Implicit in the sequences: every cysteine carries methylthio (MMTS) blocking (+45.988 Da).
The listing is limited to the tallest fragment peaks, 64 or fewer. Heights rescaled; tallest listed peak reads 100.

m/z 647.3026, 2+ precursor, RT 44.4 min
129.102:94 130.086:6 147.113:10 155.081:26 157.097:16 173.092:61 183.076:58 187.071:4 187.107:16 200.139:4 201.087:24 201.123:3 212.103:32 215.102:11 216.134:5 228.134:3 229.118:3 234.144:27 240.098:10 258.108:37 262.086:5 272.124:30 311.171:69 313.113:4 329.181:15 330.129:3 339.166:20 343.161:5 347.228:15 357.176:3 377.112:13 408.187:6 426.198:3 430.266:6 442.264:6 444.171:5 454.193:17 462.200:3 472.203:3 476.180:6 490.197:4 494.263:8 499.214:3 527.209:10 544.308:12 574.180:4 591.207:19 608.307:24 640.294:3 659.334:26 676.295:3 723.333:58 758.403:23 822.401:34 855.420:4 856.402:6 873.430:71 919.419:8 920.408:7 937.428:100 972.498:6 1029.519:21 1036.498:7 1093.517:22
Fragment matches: y_1 +K (147.113), y_2 +S (234.144), y_3 +I (347.228), y_4 +M(+15.99) (494.263), y_5 +N (608.307), y_6 +D (723.333), y_7 +V (822.401), y_8 +D (937.428), y_9 +V (1036.498), y_10 +G (1093.517), b_2 +EA (201.087), b_3 +G (258.108), b_4 +V (357.176), b_5 +D (472.203), y_1-18 (129.102), y_1-17 (130.086), y_2-18 (216.134), y_4-64 (430.266), y_5-64 (544.308), y_6-64 (659.334), y_7-64 (758.403), y_8-64 (873.430), y_8-18 (919.419), y_8-17 (920.408), y_9-64 (972.498), y_10-64 (1029.519), b_2-18 (183.076), b_3-18 (240.098), b_4-18 (339.166), b_5-18 (454.193), a_2 (173.092), a_4 (329.181), int GV (157.097), int VD-28 (187.107), int IS (201.123), int VD (215.102), int AGV (228.134), int NM(+15.99) (262.086), int GVD (272.124), int DVD (330.129), int AGVD (343.161), int DNM(+15.99) (377.112), int DVDN (444.171), int NM(+15.99)IS (462.200), int VDNM(+15.99) (476.180), int DNM(+15.99)I (490.197)
Match: EAGVDVDNM(+15.99)ISK (high, 99%)
Modified residues: oxidation on M9
Protein: Uncharacterized protein (AXG93_1712s1150, A0A176VYW6)
Taxon: Marchantia polymorpha
Residues the ladder does not order: E1-A2

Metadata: Organism of origin: Marchantia polymorpha. Digested with trypsin. Setup: Orbitrap Exploris 480, HCD.